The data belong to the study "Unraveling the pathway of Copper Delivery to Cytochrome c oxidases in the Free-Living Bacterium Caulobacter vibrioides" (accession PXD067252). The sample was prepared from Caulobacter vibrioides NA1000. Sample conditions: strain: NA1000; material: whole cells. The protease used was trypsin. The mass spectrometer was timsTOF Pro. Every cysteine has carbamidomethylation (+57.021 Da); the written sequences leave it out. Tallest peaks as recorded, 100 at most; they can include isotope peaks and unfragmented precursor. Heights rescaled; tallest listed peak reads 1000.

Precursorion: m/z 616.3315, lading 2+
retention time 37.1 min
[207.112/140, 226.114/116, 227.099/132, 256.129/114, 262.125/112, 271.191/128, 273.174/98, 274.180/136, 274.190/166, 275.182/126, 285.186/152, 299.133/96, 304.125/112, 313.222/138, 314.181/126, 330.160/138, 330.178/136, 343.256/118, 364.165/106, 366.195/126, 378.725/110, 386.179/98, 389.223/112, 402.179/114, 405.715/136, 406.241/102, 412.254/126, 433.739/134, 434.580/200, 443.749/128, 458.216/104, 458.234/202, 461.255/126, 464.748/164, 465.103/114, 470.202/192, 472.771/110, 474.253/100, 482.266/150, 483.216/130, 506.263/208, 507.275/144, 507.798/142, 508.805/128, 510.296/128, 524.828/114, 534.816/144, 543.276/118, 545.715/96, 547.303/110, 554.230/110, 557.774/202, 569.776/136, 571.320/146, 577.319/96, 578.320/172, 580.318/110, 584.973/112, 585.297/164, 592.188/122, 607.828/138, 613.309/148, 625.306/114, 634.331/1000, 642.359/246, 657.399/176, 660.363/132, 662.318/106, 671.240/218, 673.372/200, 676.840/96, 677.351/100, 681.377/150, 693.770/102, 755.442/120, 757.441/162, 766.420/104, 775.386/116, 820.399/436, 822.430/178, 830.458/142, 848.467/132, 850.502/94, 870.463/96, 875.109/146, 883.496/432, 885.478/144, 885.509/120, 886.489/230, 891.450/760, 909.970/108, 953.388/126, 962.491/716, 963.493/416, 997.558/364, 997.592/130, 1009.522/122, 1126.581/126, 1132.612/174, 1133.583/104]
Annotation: y6 (634.331); y8 (891.450); y9 (962.491); y7 (820.399); y9 isotope (963.493); y4 (506.263); y11 (1132.612); precursor-NH3++ (607.828); b5 (412.254); b6-H2O (580.318); y5 (577.319)
Peptide: VGIAAWGAYAPR
Confidence in the match: confident
Modifications: none | Molecular formula: C58H86N16O14 | Mass error: -2.0 ppm | Intensity explained: 25% | Bond coverage: 7 of 11 | Protein: 3-hydroxy-3-methylglutaryl CoA synthase (CCNA_01498, A0A0H3C882) | Location: 2-13 | Measured neutral mass: 1230.648 Da | Stretches of unproven order: G2-I3, Y9-R12